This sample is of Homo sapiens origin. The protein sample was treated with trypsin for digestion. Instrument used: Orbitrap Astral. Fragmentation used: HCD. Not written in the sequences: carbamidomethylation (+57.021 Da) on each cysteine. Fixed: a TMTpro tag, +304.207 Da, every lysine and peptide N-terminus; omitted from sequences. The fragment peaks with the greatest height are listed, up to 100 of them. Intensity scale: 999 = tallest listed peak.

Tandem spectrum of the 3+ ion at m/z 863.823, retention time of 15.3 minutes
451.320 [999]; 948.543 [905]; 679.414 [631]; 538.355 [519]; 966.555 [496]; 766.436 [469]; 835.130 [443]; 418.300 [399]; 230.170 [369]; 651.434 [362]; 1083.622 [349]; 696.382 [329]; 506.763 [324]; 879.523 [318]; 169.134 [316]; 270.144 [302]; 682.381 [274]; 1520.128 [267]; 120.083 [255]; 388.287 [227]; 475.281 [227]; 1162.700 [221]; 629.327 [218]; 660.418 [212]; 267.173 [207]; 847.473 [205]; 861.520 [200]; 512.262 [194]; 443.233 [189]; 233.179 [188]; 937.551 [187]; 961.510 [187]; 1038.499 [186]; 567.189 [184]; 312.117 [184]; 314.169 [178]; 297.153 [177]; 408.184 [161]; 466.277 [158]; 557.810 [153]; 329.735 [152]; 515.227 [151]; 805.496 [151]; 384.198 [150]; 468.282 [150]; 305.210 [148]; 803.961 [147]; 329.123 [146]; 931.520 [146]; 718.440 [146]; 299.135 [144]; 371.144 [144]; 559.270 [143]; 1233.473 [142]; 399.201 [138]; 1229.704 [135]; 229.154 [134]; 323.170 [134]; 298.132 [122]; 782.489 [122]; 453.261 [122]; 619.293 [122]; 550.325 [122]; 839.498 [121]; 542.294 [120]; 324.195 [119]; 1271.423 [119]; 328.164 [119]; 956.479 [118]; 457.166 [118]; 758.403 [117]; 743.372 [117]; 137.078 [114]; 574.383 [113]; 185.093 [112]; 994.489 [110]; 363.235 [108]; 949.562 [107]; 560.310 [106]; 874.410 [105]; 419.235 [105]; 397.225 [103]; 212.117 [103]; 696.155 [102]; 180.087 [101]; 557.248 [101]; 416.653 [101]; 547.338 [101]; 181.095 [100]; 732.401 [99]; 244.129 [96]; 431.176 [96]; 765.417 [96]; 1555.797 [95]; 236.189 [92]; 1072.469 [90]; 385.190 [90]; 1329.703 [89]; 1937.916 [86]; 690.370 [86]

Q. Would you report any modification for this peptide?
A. Nope.

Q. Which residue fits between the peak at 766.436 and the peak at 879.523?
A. The peaks are 113.087 apart, matching leucine or isoleucine (L/I) with residue mass 113.084.

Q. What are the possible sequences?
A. LNFSISPPTFVSGVGMLSK
Match confidence: high, 99%

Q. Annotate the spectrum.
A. [(120.083, "F immonium"), (244.129, "internal VSG"), (418.300, "b1+"), (451.320, "y1+"), (538.355, "y2+"), (542.294, "internal PPTFV"), (629.327, "internal PPTFVS"), (651.434, "y3+"), (679.414, "b3+"), (766.436, "b4+"), (782.489, "y4+"), (803.961, "y13-NH3++"), (839.498, "y5+"), (847.473, "y14-NH3++"), (861.520, "b5-H2O+"), (879.523, "b5+"), (948.543, "b6-H2O+"), (966.555, "b6+")]

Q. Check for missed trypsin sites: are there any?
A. No, none.

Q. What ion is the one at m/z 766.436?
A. mz=766.436; ion=b4+; description=the first 4 residues (LNFS), charge 1+

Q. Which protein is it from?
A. Very large A-kinase anchor protein (CRYBG3, Q68DQ2), residues 650 to 668.

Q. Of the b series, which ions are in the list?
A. b1, b3, b4, b5 and b6.